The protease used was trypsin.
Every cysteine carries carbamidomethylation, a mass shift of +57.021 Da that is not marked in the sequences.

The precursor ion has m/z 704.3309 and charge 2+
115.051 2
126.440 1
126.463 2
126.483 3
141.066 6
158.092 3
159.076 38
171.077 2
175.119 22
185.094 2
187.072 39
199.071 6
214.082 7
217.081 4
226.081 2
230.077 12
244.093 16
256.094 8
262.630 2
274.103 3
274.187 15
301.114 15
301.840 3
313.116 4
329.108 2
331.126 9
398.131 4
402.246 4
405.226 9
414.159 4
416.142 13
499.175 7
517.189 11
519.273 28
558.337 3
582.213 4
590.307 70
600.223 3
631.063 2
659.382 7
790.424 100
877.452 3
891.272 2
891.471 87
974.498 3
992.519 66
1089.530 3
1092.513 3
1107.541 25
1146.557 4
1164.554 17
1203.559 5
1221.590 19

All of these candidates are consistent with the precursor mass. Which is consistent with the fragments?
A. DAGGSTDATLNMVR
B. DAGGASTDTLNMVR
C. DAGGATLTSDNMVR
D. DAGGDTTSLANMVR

Pick D, DAGGDTTSLANMVR.

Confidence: very high
Peaks accounted for: internal-GG (115.051), y1-NH3 (158.092), a2 (159.076), y1 (175.119), b2 (187.072), internal-DT-H2O (199.071), internal-DT (217.081), b3-H2O (226.081), internal-GGD (230.077), b3 (244.093), internal-GDT-H2O (256.094), internal-GDT (274.103), y2 (274.187), b4 (301.114), internal-GGDT (331.126), b5-H2O (398.131), y3 (405.226), b5 (416.142), b6-H2O (499.175), b6 (517.189), y4 (519.273), y5 (590.307), b7-H2O (600.223), y7 (790.424), y8 (891.471), y9 (992.519), y10-H2O (1089.530), y10 (1107.541), y11-H2O (1146.557), y12 (1221.590)